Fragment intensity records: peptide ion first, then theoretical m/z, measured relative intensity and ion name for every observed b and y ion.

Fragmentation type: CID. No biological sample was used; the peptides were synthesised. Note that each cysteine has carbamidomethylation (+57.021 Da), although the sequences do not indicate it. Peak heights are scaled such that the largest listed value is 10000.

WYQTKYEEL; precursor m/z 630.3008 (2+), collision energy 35
261.145/1171 "y2";
341.176/148 "y5 2+";
350.150/3633 "b2";
354.179/62 "b5 2+";
390.187/289 "y3";
435.711/68 "b6 2+";
455.729/222 "y7 2+";
478.208/2068 "b3";
500.232/648 "b7 2+";
537.261/144 "y8 2+";
553.250/1663 "y4";
564.753/7378 "b8 2+";
579.256/1331 "b4";
681.345/1693 "y5";
707.351/1365 "b5";
782.393/5605 "y6";
870.414/1064 "b6";
910.452/10000 "y7";
999.457/4270 "b7";
1073.515/1021 "y8";
1128.500/2046 "b8"

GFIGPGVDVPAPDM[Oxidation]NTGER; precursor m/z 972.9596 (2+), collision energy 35
304.162/9 "y2";
318.181/15 "b3";
361.183/64 "y3";
375.203/54 "b4";
462.231/115 "y4";
472.255/45 "b5";
529.277/86 "b6";
552.243/26 "y10 2+";
576.274/121 "y5";
601.777/94 "y11 2+";
628.345/771 "b7";
659.291/76 "y12 2+";
723.309/553 "y6";
737.336/22 "y14 2+";
743.372/621 "b8";
785.862/2458 "y15 2+";
814.373/4409 "y16 2+";
838.336/101 "y7";
842.441/3479 "b9";
870.915/1486 "y17 2+";
935.389/2961 "y8";
939.493/152 "b10";
944.449/61 "y18 2+";
1006.426/327 "y9";
1010.531/1342 "b11";
1103.479/10000 "y10";
1107.583/63 "b12";
1202.547/1771 "y11";
1222.610/276 "b13";
1317.574/2585 "y12";
1369.646/108 "b14";
1416.642/227 "y13";
1473.664/86 "y14";
1483.689/79 "b15";
1570.717/280 "y15";
1584.736/75 "b16";
1627.738/228 "y16";
1641.758/22 "b17";
1770.800/199 "b18"

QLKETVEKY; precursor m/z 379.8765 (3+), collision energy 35
182.081/548 "y1";
220.113/244 "y3 2+";
242.150/185 "b2";
250.147/86 "b4 2+";
269.647/1516 "y4 2+";
300.671/427 "b5 2+";
310.176/609 "y2";
320.171/546 "y5 2+";
350.205/576 "b6 2+";
370.245/352 "b3";
384.692/8 "y6 2+";
414.727/40 "b7 2+";
439.219/10000 "y3";
448.740/1632 "y7 2+";
478.774/986 "b8 2+";
499.287/188 "b4";
505.282/484 "y8 2+";
538.287/1460 "y4";
600.335/308 "b5";
639.335/199 "y5";
699.404/20 "b6";
828.446/70 "b7"

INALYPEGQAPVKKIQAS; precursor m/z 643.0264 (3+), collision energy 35
228.134/581 "b2";
299.171/1320 "b3";
305.146/14 "y3";
337.713/8 "y6 2+";
412.255/574 "b4";
418.230/27 "y4";
435.774/48 "y8 2+";
471.293/53 "y9 2+";
535.322/15 "y10 2+";
546.325/37 "y5";
563.833/269 "y11 2+";
575.319/1514 "b5";
628.354/66 "y12 2+";
672.372/27 "b6";
674.420/22 "y6";
676.880/7275 "y13 2+";
691.377/2 "b13 2+";
755.425/3 "b14 2+";
758.412/10000 "y14 2+";
773.488/5 "y7";
801.414/30 "b7";
811.967/19 "b15 2+";
814.954/4292 "y15 2+";
850.473/6650 "y16 2+";
858.436/25 "b8";
870.541/72 "y8";
907.494/1183 "y17 2+";
911.515/20 "b17 2+";
941.578/18 "y9";
986.494/13 "b9";
1057.531/12 "b10";
1069.636/1 "y10";
1126.658/10 "y11";
1352.753/1 "y13";
1515.817/1 "y14"

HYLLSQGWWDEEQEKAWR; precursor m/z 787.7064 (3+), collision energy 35
280.669/61 "y4 2+";
301.130/1373 "b2";
345.190/45 "y5 2+";
361.198/298 "y2";
400.208/154 "b7 2+";
409.219/75 "y6 2+";
414.214/525 "b3";
432.235/704 "y3";
473.741/254 "y7 2+";
493.248/45 "b8 2+";
527.298/679 "b4";
538.262/491 "y8 2+";
560.330/663 "y4";
586.288/125 "b9 2+";
595.775/367 "y9 2+";
614.330/83 "b5";
688.815/1084 "y10 2+";
689.373/1084 "y5";
708.323/30 "b11 2+";
742.388/414 "b6";
781.855/243 "y11 2+";
799.410/257 "b7";
810.365/840 "y12 2+";
817.432/342 "y6";
836.873/32 "b13 2+";
874.395/410 "y13 2+";
901.394/160 "b14 2+";
917.911/2727 "y14 2+";
946.474/438 "y7";
965.442/289 "b15 2+";
974.453/3389 "y15 2+";
985.489/513 "b8";
1000.961/259 "b16 2+";
1030.995/10000 "y16 2+";
1075.517/677 "y8";
1094.000/172 "b17 2+";
1112.526/4170 "y17 2+";
1171.568/279 "b9";
1190.544/505 "y9";
1286.595/291 "b10";
1376.623/487 "y10";
1415.638/158 "b11";
1544.680/77 "b12";
1562.702/50 "y11";
1619.724/111 "y12";
1672.739/33 "b13";
1801.782/115 "b14";
1947.898/10 "y15"

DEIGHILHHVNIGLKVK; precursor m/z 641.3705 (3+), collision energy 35
244.184/600 "y4 2+";
245.077/2233 "b2";
246.181/959 "y2";
329.237/111 "y6 2+";
333.166/231 "b6 2+";
358.161/539 "b3";
374.276/360 "y3";
386.258/39 "y7 2+";
415.182/646 "b4";
435.792/1038 "y8 2+";
458.238/202 "b8 2+";
487.360/550 "y4";
504.322/3865 "y9 2+";
526.767/5400 "b9 2+";
544.382/2164 "y5";
552.241/2142 "b5";
572.851/3276 "y10 2+";
576.301/4966 "b10 2+";
629.393/5752 "y11 2+";
633.323/4490 "b11 2+";
657.466/684 "y6";
665.325/1366 "b6";
685.935/1288 "y12 2+";
689.865/1871 "b12 2+";
718.376/1322 "b13 2+";
754.465/3286 "y13 2+";
771.509/5225 "y7";
774.918/2842 "b14 2+";
778.409/986 "b7";
782.975/10000 "y14 2+";
838.965/2216 "b15 2+";
839.517/4766 "y15 2+";
870.577/3230 "y8";
888.499/4910 "b16 2+";
904.039/337 "y16 2+";
915.468/2698 "b8";
1007.636/997 "y9";
1052.527/861 "b9";
1144.695/219 "y10";
1151.596/493 "b10";
1265.639/70 "b11";
1378.723/210 "b12";
1435.744/35 "b13";
1548.828/72 "b14"

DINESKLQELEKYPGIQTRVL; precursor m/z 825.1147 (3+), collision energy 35
244.663/8 "y4 2+";
343.161/109 "b3";
344.169/34 "b6 2+";
365.235/13 "y6 2+";
387.271/68 "y3";
442.272/664 "y8 2+";
472.204/371 "b4";
488.319/249 "y4";
523.803/1047 "y9 2+";
529.262/63 "b9 2+";
559.236/242 "b5";
585.804/76 "b10 2+";
587.851/341 "y10 2+";
616.378/769 "y5";
650.325/120 "b11 2+";
652.372/169 "y11 2+";
687.331/79 "b6";
708.914/385 "y12 2+";
714.372/180 "b12 2+";
729.462/410 "y6";
773.435/472 "y13 2+";
786.483/2856 "y7";
795.904/4092 "b13 2+";
800.415/318 "b7";
837.465/131 "y14 2+";
844.430/208 "b14 2+";
883.536/10000 "y8";
894.007/919 "y15 2+";
928.473/304 "b8";
929.483/260 "b16 2+";
958.054/281 "y16 2+";
993.513/160 "b17 2+";
1001.570/1600 "y17 2+";
1046.599/2045 "y9";
1057.516/552 "b9";
1066.092/726 "y18 2+";
1122.087/68 "b19 2+";
1123.113/1294 "y19 2+";
1170.600/361 "b10";
1171.621/228 "b20 2+";
1174.694/351 "y10";
1179.655/12 "y20 2+";
1299.643/953 "b11";
1303.737/124 "y11";
1416.821/31 "y12";
1427.738/352 "b12";
1545.864/11 "y13";
1590.801/138 "b13";
1673.922/9 "y14"

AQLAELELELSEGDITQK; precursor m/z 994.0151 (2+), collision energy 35
313.187/171 "b3";
376.219/3826 "y3";
384.224/196 "b4";
489.303/1410 "y4";
513.267/470 "b5";
560.280/29 "y10 2+";
604.330/1477 "y5";
626.351/785 "b6";
661.352/4978 "y6";
681.343/29 "y12 2+";
755.393/1492 "b7";
790.394/5596 "y7";
802.407/15 "y14 2+";
868.477/2393 "b8";
877.426/10000 "y8";
894.467/142 "y16 2+";
958.497/119 "y17 2+";
997.520/838 "b9";
1110.604/6475 "b10";
1119.553/4775 "y10";
1197.636/2649 "b11";
1232.637/3247 "y11";
1326.679/963 "b12";
1361.679/2455 "y12";
1383.700/1304 "b13";
1474.764/1326 "y13";
1498.727/1636 "b14";
1603.806/698 "y14";
1611.811/4746 "b15";
1674.843/399 "y15";
1712.859/812 "b16";
1787.927/128 "y16";
1840.917/527 "b17"

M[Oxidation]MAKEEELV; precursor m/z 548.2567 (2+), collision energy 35
231.170/557 "y2";
279.083/348 "b2";
304.133/5 "b5 2+";
350.120/257 "b3";
360.213/179 "y3";
368.654/119 "b6 2+";
409.219/20 "y7 2+";
433.175/1032 "b7 2+";
478.215/138 "b4";
489.255/220 "y4";
489.717/10000 "b8 2+";
607.258/276 "b5";
618.298/10 "y5";
736.300/263 "b6";
746.393/295 "y6";
817.430/664 "y7";
865.343/2200 "b7";
948.471/43 "y8";
978.427/1056 "b8"

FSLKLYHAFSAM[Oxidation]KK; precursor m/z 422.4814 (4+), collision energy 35
138.108/8 "y2 2+";
141.419/13 "y3 3+";
147.113/135 "y1";
165.098/27 "y4 3+";
194.109/7 "y5 3+";
211.625/42 "y3 2+";
235.108/554 "b2";
238.647/24 "b4 2+";
243.132/34 "y6 3+";
247.144/55 "y4 2+";
275.208/81 "y2";
295.189/56 "b5 2+";
348.192/43 "b3";
364.194/498 "y6 2+";
366.852/146 "y9 3+";
369.871/195 "b9 3+";
398.882/84 "b10 3+";
404.546/473 "y10 3+";
422.243/18 "y3";
422.561/18 "b11 3+";
445.250/560 "b7 2+";
447.245/980 "y11 3+";
468.242/1191 "y8 2+";
471.573/177 "b12 3+";
476.287/107 "b4";
493.280/1935 "y4";
514.271/10000 "b13 3+";
549.774/665 "y9 2+";
554.303/226 "b9 2+";
580.312/676 "y5";
589.371/485 "b5";
597.819/450 "b10 2+";
606.316/1212 "y10 2+";
633.338/276 "b11 2+";
670.363/1085 "y11 2+";
706.855/109 "b12 2+";
727.381/495 "y6";
752.434/178 "b6";
770.421/7 "y13 2+";
798.418/237 "y7";
889.493/20 "b7";
935.477/13 "y8";
960.530/23 "b8";
1098.540/4 "y9";
1107.599/1 "b9";
1194.631/1 "b10"

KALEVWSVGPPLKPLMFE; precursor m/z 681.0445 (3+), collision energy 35
200.139/1 "b2";
221.637/3 "b4 2+";
271.171/2 "b5 2+";
295.129/1620 "y2";
313.223/19 "b3";
364.211/29 "b6 2+";
407.727/33 "b7 2+";
426.169/220 "y3";
439.246/11 "y7 2+";
442.266/75 "b4";
457.261/35 "b8 2+";
485.771/509 "b9 2+";
487.773/79 "y8 2+";
534.298/453 "b10 2+";
536.299/2502 "y9 2+";
539.253/35 "y4";
541.334/360 "b5";
564.810/972 "y10 2+";
582.824/220 "b11 2+";
614.344/149 "y11 2+";
636.306/391 "y5";
639.366/322 "b12 2+";
657.860/279 "y12 2+";
703.414/477 "b13 2+";
727.414/303 "b6";
750.900/457 "y13 2+";
751.940/104 "b14 2+";
764.401/220 "y6";
800.434/113 "y14 2+";
808.482/970 "b15 2+";
814.446/236 "b7";
864.955/118 "y15 2+";
874.002/10000 "b16 2+";
877.485/105 "y7";
913.514/1533 "b8";
921.497/32 "y16 2+";
947.537/5332 "b17 2+";
957.016/54 "y17 2+";
970.536/1436 "b9";
974.538/732 "y8";
1067.588/41 "b10";
1071.591/562 "y9";
1128.612/233 "y10";
1164.641/6 "b11";
1227.681/5 "y11";
1277.725/57 "b12"

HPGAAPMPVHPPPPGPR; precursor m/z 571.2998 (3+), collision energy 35
175.119/684 "y1";
182.092/71 "b4 2+";
235.119/1908 "b2";
262.153/1793 "y5 2+";
266.137/195 "b6 2+";
272.172/387 "y2";
292.140/896 "b3";
329.193/121 "y3";
359.206/3606 "y7 2+";
363.178/129 "b4";
380.184/880 "b8 2+";
426.246/310 "y4";
427.735/1754 "y8 2+";
429.718/651 "b9 2+";
434.215/576 "b5";
477.269/410 "y9 2+";
498.248/2271 "b10 2+";
523.299/1344 "y5";
525.796/8408 "y10 2+";
531.267/1060 "b6";
546.774/1145 "b11 2+";
591.316/1584 "y11 2+";
595.300/258 "b12 2+";
620.352/1506 "y6";
643.827/291 "b13 2+";
662.308/986 "b7";
675.361/514 "y13 2+";
692.353/209 "b14 2+";
710.880/1190 "y14 2+";
717.404/5581 "y7";
739.390/10000 "y15 2+";
759.361/278 "b8";
769.390/304 "b16 2+";
787.917/1287 "y16 2+";
854.463/372 "y8";
858.429/1046 "b9";
953.532/89 "y9";
995.488/1270 "b10";
1050.584/194 "y10";
1383.699/27 "b14"

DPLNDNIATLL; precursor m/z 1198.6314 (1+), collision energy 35
440.214/348 "b4";
530.355/6 "y5";
555.241/123 "b5";
644.398/52 "y6";
669.284/189 "b6";
759.425/16 "y7";
782.368/1962 "b7";
853.405/1843 "b8";
873.468/84 "y8";
954.453/2415 "b9";
986.552/127 "y9";
1067.537/10000 "b10";
1083.604/190 "y10"

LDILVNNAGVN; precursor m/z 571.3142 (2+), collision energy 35
229.118/169 "b2";
232.129/113 "y2";
289.151/181 "y3";
342.202/670 "b3";
360.188/571 "y4";
455.286/1065 "b4";
474.231/985 "y5";
554.355/10000 "b5";
588.274/7344 "y6";
668.398/896 "b6";
687.342/1437 "y7";
782.441/368 "b7";
800.426/511 "y8";
853.478/336 "b8";
910.499/152 "b9";
913.510/115 "y9";
1009.568/2135 "b10";
1028.537/42 "y10"